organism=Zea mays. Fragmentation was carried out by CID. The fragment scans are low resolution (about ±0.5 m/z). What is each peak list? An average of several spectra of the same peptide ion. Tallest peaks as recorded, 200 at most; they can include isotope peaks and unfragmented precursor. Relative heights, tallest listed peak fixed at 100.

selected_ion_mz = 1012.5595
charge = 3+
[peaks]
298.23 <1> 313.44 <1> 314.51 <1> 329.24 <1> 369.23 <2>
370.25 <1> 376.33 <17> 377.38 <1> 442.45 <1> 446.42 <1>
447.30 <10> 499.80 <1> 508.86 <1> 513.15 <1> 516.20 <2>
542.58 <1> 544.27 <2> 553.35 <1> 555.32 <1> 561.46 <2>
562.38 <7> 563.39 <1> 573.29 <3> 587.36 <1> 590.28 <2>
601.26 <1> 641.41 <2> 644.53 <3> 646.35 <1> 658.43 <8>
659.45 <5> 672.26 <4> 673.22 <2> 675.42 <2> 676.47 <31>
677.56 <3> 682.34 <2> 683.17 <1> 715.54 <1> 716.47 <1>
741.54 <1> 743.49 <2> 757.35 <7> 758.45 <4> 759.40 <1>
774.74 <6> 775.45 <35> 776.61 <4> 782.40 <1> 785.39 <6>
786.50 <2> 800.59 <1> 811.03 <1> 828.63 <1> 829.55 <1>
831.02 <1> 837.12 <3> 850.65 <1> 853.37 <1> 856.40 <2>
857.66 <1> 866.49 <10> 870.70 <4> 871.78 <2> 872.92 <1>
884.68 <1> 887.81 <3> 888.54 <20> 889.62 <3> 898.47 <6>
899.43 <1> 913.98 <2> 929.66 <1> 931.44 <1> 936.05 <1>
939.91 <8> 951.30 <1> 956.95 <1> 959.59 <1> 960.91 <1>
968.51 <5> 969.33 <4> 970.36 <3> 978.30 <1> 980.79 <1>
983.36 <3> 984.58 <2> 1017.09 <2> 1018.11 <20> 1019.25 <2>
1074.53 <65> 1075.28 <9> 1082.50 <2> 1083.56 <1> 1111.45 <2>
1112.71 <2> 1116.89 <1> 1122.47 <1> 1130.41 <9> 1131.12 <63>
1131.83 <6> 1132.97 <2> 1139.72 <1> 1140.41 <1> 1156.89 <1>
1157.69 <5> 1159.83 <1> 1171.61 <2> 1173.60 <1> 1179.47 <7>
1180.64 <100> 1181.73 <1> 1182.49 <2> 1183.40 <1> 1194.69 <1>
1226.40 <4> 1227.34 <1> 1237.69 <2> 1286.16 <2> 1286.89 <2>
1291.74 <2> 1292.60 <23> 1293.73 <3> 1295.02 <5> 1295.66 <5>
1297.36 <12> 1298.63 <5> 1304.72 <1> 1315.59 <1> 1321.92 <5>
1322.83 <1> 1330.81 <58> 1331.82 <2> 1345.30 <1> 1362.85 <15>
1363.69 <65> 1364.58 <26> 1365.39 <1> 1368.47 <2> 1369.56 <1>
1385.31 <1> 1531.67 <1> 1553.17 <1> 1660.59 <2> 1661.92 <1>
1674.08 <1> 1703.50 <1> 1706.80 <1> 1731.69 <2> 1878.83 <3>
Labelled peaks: [(376.33, "y(1)"), (377.38, "y(1) isotope"), (447.30, "y(2)"), (562.38, "y(3)"), (563.39, "y(3) isotope"), (658.43, "y(4)-H2O"), (676.47, "y(4)"), (677.56, "y(4) isotope"), (775.45, "y(5)"), (776.61, "y(5) isotope"), (837.12, "y(14)++"), (866.49, "b(14)++"), (888.54, "y(6)"), (889.62, "y(6) isotope"), (939.91, "b(15)++"), (968.51, "b(16)++"), (1018.11, "b(17)++"), (1074.53, "b(18)++ or y(18)++"), (1131.12, "b(19)++"), (1157.69, "y(9)"), (1179.47, "b(8)"), (1180.64, "b(20)++"), (1286.16, "b(22)-H2O++"), (1292.60, "b(9)"), (1293.73, "b(9) isotope"), (1297.36, "y(22)++"), (1321.92, "b(23)-H2O++"), (1330.81, "b(23)++"), (1363.69, "b(10)"), (1364.58, "b(10) isotope"), (1878.83, "b(15)")]
Peptide call: [TMT6plex]-LVAC[Carbamidomethyl]QSQYLAPAEAFGVLLVNDAK[TMT6plex]
Confidence: 0.99
Calculated monoisotopic mass: 3034.6567 Da
Residues the ladder does not order: L1-V2, A3-Y8, P11-A14